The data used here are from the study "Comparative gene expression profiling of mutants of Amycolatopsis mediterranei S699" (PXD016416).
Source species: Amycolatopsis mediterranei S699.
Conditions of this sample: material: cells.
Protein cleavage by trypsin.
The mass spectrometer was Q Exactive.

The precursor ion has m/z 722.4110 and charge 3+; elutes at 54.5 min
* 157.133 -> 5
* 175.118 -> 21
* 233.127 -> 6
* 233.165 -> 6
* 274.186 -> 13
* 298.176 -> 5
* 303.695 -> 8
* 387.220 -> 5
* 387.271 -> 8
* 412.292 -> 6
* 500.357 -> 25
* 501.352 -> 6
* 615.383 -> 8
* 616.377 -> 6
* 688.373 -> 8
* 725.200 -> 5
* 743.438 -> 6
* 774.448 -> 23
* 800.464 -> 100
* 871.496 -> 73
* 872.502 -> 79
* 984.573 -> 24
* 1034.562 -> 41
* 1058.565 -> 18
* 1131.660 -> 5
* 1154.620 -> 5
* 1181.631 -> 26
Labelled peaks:
- 175.118: y1
- 274.186: y2
- 387.271: y3
- 500.357: y4
- 615.383: y5
- 743.438: y6
- 800.464: y7
- 984.573: y9
- 1131.660: y10
- 412.292: b4
- 774.448: b8
- 871.496: b9
- 1034.562: b10
- 1181.631: b11
- 872.502: b9 M+1
Best candidate: KALVSFAGPYFLAGQDLLVR
Chance of being right: 99%
Modified residues: none; Chemical formula: C103H161N25O26; Error: +3.1 ppm; Residues whose order the peaks leave open: K1-V4, S5-G8, L12-A13